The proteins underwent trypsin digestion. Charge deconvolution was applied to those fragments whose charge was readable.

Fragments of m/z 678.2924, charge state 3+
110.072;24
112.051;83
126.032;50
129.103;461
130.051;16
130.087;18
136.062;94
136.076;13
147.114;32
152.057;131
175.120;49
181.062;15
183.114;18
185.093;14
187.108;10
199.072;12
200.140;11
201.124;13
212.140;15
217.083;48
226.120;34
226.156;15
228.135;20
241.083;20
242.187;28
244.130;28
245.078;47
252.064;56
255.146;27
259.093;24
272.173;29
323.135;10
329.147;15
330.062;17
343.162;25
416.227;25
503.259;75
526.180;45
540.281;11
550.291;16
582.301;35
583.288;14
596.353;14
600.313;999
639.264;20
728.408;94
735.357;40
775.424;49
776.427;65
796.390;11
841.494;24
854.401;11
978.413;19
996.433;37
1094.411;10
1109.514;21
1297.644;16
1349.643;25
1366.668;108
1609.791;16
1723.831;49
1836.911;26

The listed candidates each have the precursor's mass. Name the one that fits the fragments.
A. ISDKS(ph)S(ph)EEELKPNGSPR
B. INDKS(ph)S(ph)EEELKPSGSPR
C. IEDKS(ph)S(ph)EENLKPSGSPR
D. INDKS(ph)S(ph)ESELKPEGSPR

B - INDKS(ph)S(ph)EEELKPSGSPR. Count of matched b and y ions: 4 for A, 10 for B, 7 for C and 6 for D.

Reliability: 0.99
Peak identities:
ion	m/z
y1	175.12
int PS	185.09
a2	200.14
int KP	226.16
b2	228.14
int EE-H2O	241.08
int LK	242.19
int DK	244.13
y2-NH3	255.15
int EE	259.09
y2	272.17
int PSGS	329.15
b3	343.16
y4	416.23
y5	503.26
b5-H3PO4	540.28
y10 2+	550.29
y6-H2O	582.30
y6-NH3	583.29
y6	600.31
y7	728.41
y8	841.49
b9-H3PO4	1094.41
y12-H3PO4	1297.64